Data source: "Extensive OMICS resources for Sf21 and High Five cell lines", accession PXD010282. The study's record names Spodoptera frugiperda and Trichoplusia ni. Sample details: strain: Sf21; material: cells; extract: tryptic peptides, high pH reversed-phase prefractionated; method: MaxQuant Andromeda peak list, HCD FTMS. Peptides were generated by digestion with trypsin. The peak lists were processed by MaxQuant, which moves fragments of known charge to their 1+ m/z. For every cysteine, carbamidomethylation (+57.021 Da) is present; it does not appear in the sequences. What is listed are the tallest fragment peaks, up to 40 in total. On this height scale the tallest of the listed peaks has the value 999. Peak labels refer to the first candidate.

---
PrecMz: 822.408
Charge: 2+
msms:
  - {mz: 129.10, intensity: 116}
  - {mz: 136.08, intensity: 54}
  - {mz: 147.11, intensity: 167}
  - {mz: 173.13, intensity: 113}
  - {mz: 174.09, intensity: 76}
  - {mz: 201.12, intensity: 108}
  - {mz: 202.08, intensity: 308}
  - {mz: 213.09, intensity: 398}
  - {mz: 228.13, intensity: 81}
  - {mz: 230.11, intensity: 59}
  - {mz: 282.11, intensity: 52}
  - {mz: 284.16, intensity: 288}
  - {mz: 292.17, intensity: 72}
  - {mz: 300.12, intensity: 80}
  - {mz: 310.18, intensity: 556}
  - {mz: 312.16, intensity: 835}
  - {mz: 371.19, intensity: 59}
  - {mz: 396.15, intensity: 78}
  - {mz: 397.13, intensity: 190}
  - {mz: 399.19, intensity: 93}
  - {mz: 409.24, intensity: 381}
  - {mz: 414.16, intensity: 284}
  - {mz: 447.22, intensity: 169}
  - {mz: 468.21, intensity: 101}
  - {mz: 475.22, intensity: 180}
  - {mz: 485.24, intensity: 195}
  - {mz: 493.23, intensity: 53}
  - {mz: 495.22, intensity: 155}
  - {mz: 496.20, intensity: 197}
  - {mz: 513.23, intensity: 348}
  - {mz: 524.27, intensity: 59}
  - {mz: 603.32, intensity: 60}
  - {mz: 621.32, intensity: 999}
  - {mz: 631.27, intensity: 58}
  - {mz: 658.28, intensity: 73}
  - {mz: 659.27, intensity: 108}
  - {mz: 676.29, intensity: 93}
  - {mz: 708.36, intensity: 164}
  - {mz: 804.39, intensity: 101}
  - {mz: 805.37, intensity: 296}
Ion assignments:
147.11  y1 +K
201.12  b2 +SL
129.10  y1-H2O
173.13  a2
136.08  Y immonium
Top hit: SLINVSEMFYNAQK [tentative, 60%] or another sequence or form [tentative, 40%]
Precursor neutral mass: 1642.801 Da